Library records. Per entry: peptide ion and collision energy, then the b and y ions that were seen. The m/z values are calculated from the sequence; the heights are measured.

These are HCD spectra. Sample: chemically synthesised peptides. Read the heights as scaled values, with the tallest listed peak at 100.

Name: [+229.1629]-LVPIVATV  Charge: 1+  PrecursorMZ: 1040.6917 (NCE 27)
219.13 1 y2
343.25 22 b1
389.24 1 y4
442.32 100 b2
539.38 2 b3
599.38 15 y6
652.46 15 b4
698.44 2 y7
751.53 15 b5
822.57 9 b6
923.61 2 b7

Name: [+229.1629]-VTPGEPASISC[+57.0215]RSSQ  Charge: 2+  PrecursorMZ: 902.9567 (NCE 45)
147.08 13 y1
234.11 7 y2
329.24 100 b1
430.29 50 b2
477.24 7 y4
584.36 10 b4
637.27 6 y5
713.40 32 b5
724.30 7 y6
810.46 3 b6
837.39 3 y7
881.49 4 b7
924.42 4 y8
968.53 4 b8
995.46 3 y9
1092.51 20 y10
1278.57 2 y12
1375.63 5 y13
1476.67 2 y14

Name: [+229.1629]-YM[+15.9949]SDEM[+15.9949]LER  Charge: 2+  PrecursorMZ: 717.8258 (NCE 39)
175.12 100 y1
304.16 7 y2
393.23 34 b1
417.25 9 y3
540.27 6 b2
564.28 6 y4
693.32 9 y5
742.33 14 b4
808.35 12 y6
871.37 14 b5
895.38 3 y7
1018.41 3 b6
1131.49 4 b7

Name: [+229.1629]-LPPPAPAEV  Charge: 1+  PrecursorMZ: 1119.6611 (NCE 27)
343.25 7 b1
415.22 3 y4
440.31 5 b2
583.31 5 y6
680.36 13 y7
705.45 6 b5
777.41 100 y8
1002.58 2 b8

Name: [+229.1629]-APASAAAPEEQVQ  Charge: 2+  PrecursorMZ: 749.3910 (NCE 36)
147.08 30 y1
246.14 17 y2
301.21 23 b1
398.26 1 b2
469.30 5 b3
556.33 10 b4
627.37 28 b5
698.40 62 b6
729.34 3 y6
769.44 100 b7
995.54 5 b9
1124.58 6 b10
1252.64 4 b11

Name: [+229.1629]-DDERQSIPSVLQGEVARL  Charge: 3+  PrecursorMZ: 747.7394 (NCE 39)
132.10 9 y1
288.20 7 y2
345.20 82 b1
359.24 8 y3
373.19 37 b4++
437.22 11 b5++
458.31 22 y4
460.22 100 b2
480.73 44 b6++
537.27 25 b7++
585.80 13 b8++
587.35 8 y5
589.27 23 b3
629.32 53 b9++
644.37 29 y6
678.85 34 b10++
735.39 27 b11++
745.37 8 b4
772.43 37 y7
799.42 13 b12++
826.98 4 y15++
827.93 15 b13++
885.52 24 y8
891.50 20 y16++
892.45 20 b14++
949.01 5 y17++
960.46 6 b6
977.51 6 b16++
984.58 10 y9
1071.62 11 y10
1073.54 6 b7
1168.67 50 y11
1281.75 5 y12
1368.78 8 y13

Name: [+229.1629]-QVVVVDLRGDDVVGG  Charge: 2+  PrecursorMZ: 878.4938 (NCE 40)
133.06 2 y2
232.13 2 y3
358.23 93 b1
457.30 59 b2
556.37 53 b3
655.43 42 b4
655.89 8 b10++
713.40 29 b11++
754.50 16 b5
762.93 2 b12++
774.37 5 y8
869.53 43 b6
887.46 100 y9
982.61 5 b7
1002.49 4 y10
1101.55 5 y11
1200.62 9 y12
1299.69 8 y13
1398.76 7 y14

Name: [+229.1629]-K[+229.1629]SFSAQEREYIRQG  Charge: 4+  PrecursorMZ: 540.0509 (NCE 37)
204.10 15 y2
294.22 25 b1++
337.73 18 b2++
360.20 37 y3
411.27 34 b3++
454.78 95 b4++
461.25 45 y7++
464.94 35 b8+++
473.28 47 y4
490.30 97 b5++
507.95 50 b9+++
554.33 68 b6++
562.31 100 b10+++
587.43 8 b1
600.00 58 b11+++
618.85 47 b7++
625.32 18 y10++
636.35 70 y5
652.04 20 b12+++
668.83 27 y11++
742.37 18 y12++
765.39 62 y6
785.88 45 y13++
842.96 12 b10++

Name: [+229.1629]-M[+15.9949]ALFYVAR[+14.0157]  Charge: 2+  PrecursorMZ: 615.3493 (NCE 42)
189.13 100 y1
260.17 6 y2
359.24 5 y3
377.21 7 b1
448.24 7 b2
522.30 9 y4
561.33 11 b3
669.37 15 y5
708.40 13 b4
782.46 13 y6
853.49 36 y7
871.46 6 b5